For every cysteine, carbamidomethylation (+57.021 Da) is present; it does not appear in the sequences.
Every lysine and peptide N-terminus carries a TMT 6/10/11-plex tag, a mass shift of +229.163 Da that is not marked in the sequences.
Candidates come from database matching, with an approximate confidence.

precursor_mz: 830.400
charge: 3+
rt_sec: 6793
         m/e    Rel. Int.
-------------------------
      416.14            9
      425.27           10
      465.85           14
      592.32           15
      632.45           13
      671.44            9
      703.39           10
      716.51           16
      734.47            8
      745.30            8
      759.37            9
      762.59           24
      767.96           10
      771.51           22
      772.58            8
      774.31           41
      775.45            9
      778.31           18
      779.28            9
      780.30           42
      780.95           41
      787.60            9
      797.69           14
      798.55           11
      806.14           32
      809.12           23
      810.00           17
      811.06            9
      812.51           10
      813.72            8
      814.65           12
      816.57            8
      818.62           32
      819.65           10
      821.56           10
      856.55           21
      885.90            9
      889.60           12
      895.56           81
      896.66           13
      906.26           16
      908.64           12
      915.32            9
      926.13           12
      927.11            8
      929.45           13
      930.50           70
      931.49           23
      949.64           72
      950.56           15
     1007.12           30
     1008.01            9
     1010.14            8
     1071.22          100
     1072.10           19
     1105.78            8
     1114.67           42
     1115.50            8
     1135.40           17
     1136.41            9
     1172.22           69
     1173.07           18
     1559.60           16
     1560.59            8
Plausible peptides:
1) SIMAAAGVPVVEGYHGEDQSDQ	99%
Mods: only the fixed ones
Calculated monoisotopic mass: 2488.1743 Da
Intensity explained: 51%
Backbone bonds with an ion: 12 of 21
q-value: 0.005
Precursor neutral mass: 2488.178 Da
Order taken from the database: S1-A4, G7-V8, P9-E12, G13-Y14, G16-E17
Matched peaks:
592.32 y5
632.45 b4 or y11^2
703.39 b5
774.31 b6
775.45 b6 iso1
778.31 y7
779.28 y7 iso1
780.30 y14^2
856.55 b15^2
915.32 y8
929.45 y18^2
930.50 b8
931.49 b8 iso1
949.64 b17^2
1007.12 b18^2
1071.22 b19^2
1114.67 b20^2
1135.40 y10
1136.41 y10 iso1
1172.22 b21^2
1559.60 y14
1560.59 y14 iso1

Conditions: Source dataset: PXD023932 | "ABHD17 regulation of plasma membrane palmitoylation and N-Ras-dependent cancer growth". Species: Homo sapiens. Cleavage enzyme: trypsin. Acquired with CID fragmentation. Fragment masses are of low resolution, good to about 0.5 m/z.